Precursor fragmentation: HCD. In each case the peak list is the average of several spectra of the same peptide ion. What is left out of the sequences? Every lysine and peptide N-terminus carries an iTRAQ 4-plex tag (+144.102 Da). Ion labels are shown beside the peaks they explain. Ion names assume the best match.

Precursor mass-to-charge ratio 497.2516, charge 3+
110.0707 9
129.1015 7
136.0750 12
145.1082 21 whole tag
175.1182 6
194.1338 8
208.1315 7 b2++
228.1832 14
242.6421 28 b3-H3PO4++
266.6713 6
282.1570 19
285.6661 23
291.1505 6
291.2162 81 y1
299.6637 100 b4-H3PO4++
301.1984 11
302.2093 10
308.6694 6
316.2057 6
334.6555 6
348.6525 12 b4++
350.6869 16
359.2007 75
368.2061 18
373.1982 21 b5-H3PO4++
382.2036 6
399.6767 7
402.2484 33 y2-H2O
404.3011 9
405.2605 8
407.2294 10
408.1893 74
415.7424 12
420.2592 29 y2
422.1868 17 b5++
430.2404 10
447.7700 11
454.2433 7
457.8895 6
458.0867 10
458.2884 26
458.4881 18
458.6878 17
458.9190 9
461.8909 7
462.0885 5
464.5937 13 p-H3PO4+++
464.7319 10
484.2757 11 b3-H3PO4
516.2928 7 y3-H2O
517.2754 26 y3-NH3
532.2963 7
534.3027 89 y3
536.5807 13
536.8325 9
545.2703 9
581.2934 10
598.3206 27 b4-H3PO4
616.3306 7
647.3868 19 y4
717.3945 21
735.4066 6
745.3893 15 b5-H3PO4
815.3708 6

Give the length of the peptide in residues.
It has 9 residues.

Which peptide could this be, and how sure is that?
* RNS(+79.97)NFINEK (prob. 0.99)

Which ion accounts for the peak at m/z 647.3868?
m/z 647.3868 is due to y4, that is, the last 4 residues (INEK), charge 1+.

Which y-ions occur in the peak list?
y1, y2, y3 and y4.

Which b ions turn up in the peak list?
b2, b4 and b5.